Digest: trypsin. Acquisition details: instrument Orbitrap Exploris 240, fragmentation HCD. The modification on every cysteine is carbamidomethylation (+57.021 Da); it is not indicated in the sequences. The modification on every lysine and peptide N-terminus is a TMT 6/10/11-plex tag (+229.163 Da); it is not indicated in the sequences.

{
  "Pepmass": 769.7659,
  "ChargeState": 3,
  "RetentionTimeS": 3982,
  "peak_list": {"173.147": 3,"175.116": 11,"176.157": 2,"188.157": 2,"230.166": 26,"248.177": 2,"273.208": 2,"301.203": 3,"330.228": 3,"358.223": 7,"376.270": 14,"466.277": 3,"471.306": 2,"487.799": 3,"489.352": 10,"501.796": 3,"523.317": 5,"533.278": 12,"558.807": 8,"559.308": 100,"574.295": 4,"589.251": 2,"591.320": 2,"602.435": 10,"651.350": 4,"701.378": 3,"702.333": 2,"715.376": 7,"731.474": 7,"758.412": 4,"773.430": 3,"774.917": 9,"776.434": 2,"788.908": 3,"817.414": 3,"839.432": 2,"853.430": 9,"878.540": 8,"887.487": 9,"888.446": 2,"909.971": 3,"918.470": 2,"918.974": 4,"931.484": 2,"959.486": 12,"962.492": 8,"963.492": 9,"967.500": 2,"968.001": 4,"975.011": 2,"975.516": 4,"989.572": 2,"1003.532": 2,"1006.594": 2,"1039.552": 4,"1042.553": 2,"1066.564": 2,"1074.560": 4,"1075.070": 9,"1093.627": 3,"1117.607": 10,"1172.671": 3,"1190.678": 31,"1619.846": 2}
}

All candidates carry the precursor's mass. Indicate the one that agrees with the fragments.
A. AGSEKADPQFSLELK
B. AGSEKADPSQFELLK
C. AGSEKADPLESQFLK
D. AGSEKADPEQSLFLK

AGSEKADPSQFELLK, option B. Match counts for b and y ions: 14 for A, 20 for B, 12 for C and 12 for D.

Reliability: 99%
Assigned peaks:
m/z 230.166: tag ion
m/z 273.208: a1
m/z 301.203: b1
m/z 330.228: a2
m/z 358.223: b2
m/z 376.270: y1
m/z 466.277: b5^2
m/z 489.352: y2
m/z 501.796: b6^2
m/z 559.308: b7^2
m/z 574.295: b4
m/z 589.251: int. PSQFE
m/z 602.435: y3
m/z 651.350: b9^2
m/z 702.333: int. PSQFEL
m/z 715.376: b10^2
m/z 731.474: y4
m/z 788.908: b11^2
m/z 853.430: b12^2
m/z 878.540: y5
m/z 909.971: b13^2
m/z 989.572: y6-NH3
m/z 1006.594: y6
m/z 1093.627: y7
m/z 1117.607: b7
m/z 1172.671: y8-H2O
m/z 1190.678: y8